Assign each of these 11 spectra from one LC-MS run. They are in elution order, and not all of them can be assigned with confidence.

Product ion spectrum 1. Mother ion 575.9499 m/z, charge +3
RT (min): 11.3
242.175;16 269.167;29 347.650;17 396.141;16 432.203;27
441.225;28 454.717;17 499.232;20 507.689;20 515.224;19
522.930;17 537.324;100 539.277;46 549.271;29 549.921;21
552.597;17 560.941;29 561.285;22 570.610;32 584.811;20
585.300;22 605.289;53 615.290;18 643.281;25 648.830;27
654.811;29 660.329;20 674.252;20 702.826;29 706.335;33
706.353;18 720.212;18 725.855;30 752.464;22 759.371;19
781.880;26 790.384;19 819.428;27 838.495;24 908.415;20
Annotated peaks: 537.324 [y4+] | 269.167 [y4++] | 648.830 [y11++] | 838.495 [y7+] | 584.811 [y10++]
Peptide candidates:
* GQFN(-17.03)QDQSSTLPHKR | 0.20
* GQ(-17.03)FNQDQSSTLPHKR | 0.15
* anything else | 0.65
Same sequence; the site is what is uncertain.

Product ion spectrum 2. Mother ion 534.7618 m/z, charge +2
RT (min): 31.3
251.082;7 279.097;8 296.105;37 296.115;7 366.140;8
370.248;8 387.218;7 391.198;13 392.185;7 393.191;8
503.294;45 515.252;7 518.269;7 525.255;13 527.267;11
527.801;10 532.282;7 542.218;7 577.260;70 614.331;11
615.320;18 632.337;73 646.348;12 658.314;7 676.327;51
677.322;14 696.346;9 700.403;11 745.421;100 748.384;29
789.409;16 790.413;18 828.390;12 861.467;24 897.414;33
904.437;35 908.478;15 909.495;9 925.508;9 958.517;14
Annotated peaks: 577.260 [y5+] | 676.327 [y6+] | 904.437 [y8+] | 790.413 [y7+ isotope] | 789.409 [y7+] | 677.322 [b6+] | 391.198 [y3+] | 525.255 [precursor-H2O++] | 279.097 [b2+] | 658.314 [y6-H2O+] | 392.185 [b3+]
Peptide candidates:
* YDLVGETDR picked at isotope +1 | 0.90

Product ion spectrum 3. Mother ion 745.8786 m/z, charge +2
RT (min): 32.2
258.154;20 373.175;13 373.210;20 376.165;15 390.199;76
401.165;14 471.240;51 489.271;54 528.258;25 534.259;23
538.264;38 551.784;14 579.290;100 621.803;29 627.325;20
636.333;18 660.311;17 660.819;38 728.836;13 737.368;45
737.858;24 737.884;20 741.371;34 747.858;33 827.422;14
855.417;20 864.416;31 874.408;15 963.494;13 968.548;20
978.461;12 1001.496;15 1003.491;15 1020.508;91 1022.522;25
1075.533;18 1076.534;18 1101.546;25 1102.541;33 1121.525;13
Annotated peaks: 579.290 [y10++] | 1020.508 [y9+] | 390.199 [y3+] | 489.271 [y4+] | 471.240 [b4+] | 737.368 [precursor-NH3++] | 660.819 [y11++] | 741.371 [b7+] | 1102.541 [b10+ isotope] | 864.416 [y7+] | 528.258 [b5+] | 1101.546 [b10+] | 627.325 [b6+] | 855.417 [b8+] | 636.333 [y5+] | 376.165 [internal-NNF] | 1003.491 [y9-NH3+] | 827.422 [a8+] | 373.175 [y3-NH3+] | 963.494 [y8+]
Peptide candidates:
* GLYHGVNNFVNEK | 0.75
* anything else | 0.25

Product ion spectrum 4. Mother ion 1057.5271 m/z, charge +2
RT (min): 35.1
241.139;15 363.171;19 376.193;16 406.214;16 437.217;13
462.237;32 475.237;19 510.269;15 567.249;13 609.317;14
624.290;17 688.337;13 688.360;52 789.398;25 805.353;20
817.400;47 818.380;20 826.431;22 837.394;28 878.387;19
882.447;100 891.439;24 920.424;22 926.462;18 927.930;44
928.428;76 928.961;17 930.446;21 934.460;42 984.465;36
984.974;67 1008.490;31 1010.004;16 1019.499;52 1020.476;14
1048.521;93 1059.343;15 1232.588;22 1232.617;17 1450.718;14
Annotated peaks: no assignments
Peptide candidates: no confident match

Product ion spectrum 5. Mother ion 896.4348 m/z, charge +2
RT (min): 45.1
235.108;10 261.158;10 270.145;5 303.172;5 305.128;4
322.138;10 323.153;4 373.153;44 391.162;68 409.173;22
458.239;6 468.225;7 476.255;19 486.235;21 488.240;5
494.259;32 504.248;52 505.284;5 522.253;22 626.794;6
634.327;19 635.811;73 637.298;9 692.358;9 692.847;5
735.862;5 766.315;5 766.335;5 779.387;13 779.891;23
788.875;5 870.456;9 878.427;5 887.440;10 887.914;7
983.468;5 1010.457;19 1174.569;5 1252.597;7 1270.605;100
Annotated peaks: no assignments
Peptide candidates: unassigned

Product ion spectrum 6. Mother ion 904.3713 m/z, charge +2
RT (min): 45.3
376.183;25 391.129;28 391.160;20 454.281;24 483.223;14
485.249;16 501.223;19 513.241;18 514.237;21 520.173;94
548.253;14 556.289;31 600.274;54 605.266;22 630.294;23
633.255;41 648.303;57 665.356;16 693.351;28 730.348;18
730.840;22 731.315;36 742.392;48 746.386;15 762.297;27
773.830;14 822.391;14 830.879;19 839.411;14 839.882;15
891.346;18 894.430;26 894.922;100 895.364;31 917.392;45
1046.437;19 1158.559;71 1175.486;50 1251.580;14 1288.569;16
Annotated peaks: 520.173 [b4+] | 600.274 [y5+] | 1175.486 [y9+] | 917.392 [y7+] | 633.255 [b5+] | 731.315 [y6+] | 895.364 [precursor-H2O++] | 391.129 [b3+] | 762.297 [b6+] | 376.183 [y3+] | 1046.437 [y8+] | 501.223 [internal-EEIE] | 891.346 [b7+] | 513.241 [y4+] | 1288.569 [y10+] | 773.830 [y12++]
Peptide candidates:
* TC(+57.02)EEIEEWMSHNS(+27.99)K | 0.80
* TC(+57.02)EEIEEWMS(+27.99)HNSK | 0.05
Same sequence; the site is what is uncertain.

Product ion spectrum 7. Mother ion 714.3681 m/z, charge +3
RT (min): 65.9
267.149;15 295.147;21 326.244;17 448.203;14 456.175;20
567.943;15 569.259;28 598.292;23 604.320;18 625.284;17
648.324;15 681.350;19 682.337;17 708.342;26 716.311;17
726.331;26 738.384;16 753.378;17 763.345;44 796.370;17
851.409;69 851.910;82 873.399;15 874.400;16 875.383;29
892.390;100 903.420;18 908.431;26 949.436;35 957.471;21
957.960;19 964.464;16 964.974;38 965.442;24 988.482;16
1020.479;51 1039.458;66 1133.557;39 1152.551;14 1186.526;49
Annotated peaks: no assignments
Peptide candidates: no peptide assigned

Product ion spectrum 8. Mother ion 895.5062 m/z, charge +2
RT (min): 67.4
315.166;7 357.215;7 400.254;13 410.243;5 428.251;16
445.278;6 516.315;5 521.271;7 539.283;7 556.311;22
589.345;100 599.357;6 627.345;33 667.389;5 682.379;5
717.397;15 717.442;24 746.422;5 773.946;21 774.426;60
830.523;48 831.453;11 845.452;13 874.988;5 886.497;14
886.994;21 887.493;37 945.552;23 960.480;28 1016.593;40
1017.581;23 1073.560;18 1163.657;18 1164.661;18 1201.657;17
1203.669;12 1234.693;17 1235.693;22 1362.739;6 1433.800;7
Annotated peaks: 589.345 [y5+] | 774.426 [b7+] | 830.523 [y7+] | 1016.593 [y9+] | 887.493 [precursor-NH3++ isotope] | 627.345 [b6+] | 960.480 [b9+] | 717.442 [y6+] | 945.552 [y8+] | 556.311 [b5+] | 1235.693 [y11+ isotope] | 886.994 [precursor-NH3++] | 773.946 [y14++] | 1073.560 [b10+] | 1164.661 [y10+ isotope] | 1163.657 [y10+] | 1201.657 [b11+] | 1234.693 [y11+] | 428.251 [b4+] | 717.397 [y13++] | 886.497 [precursor-H2O++] | 400.254 [a4+] | 845.452 [b8+] | 831.453 [y15++] | 357.215 [b3+] | 1433.800 [y13+] | 539.283 [b5-NH3+] | 1362.739 [y12+] | 746.422 [a7+] | 410.243 [b4-H2O+]
Peptide candidates:
* KDIAQAFADLKPGFVR(+14.02) | 0.85
* anything else | 0.15

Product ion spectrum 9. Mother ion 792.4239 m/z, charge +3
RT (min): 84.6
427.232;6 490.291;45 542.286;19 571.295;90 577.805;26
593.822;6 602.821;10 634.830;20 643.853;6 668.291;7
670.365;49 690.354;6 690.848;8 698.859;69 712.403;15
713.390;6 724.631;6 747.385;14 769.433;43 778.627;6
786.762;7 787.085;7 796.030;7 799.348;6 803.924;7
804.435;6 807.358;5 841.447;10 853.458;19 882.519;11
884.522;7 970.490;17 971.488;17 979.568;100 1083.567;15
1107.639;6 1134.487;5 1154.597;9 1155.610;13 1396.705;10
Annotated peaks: no assignments
Peptide candidates: no peptide assigned

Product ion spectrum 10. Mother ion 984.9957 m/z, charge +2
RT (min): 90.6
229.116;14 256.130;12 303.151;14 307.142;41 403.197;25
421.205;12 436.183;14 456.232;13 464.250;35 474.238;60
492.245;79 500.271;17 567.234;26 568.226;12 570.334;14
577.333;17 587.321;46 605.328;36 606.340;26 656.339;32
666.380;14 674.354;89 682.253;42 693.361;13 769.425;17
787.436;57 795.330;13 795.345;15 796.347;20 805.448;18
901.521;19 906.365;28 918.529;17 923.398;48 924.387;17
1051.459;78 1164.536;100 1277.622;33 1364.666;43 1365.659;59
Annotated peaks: 1164.536 [y9+] | 674.354 [b7-H2O+] | 492.245 [b5+] | 1051.459 [y8+] | 474.238 [b5-H2O+] | 1365.659 [y11+ isotope] | 787.436 [b8-H2O+] | 923.398 [y7+] | 587.321 [b6-H2O+] | 1364.666 [y11+] | 682.253 [y5+] | 605.328 [b6+] | 1277.622 [y10+] | 906.365 [y7-NH3+] | 567.234 [y4+] | 403.197 [b4-H2O+] | 805.448 [b8+] | 918.529 [b9+] | 795.345 [y6+] | 229.116 [internal-LD] | 421.205 [b4+] | 256.130 [b3-H2O+]
Peptide candidates:
* TATFAISILQQLDM(+15.99)E(+57.02)SK | 0.50
* TATFAISILQQLDM(+15.99)ESK(+57.02) | 0.20
* anything else | 0.30
Same sequence; the site is what is uncertain.

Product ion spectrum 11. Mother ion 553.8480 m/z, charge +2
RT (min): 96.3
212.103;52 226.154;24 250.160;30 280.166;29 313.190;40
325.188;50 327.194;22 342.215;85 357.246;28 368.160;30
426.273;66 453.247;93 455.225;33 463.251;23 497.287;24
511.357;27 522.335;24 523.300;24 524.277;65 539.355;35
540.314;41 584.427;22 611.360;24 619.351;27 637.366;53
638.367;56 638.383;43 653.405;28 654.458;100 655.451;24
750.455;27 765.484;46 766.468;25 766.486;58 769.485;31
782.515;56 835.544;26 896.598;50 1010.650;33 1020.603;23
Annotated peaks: 654.458 [y6+] | 453.247 [b4+] | 426.273 [internal-IQAI] | 524.277 [b5+] | 782.515 [y7+] | 637.366 [b6+] | 212.103 [b2+] | 325.188 [b3+] | 765.484 [y7-NH3+] | 313.190 [internal-IQA] | 357.246 [y3+] | 750.455 [b7+] | 619.351 [b6-H2O+] | 226.154 [y2-H2O+]
Peptide candidates:
* PNIQAILLPK | 0.99

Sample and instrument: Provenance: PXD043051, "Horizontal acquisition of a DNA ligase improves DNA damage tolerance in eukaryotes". The sample analysed here came from Adineta vaga. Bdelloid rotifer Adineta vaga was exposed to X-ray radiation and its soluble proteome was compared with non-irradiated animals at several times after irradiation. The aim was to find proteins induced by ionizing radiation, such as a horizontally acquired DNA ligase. Sample conditions: material: whole animal soluble protein extract. Enzyme: trypsin. The peptides were measured on timsTOF Pro.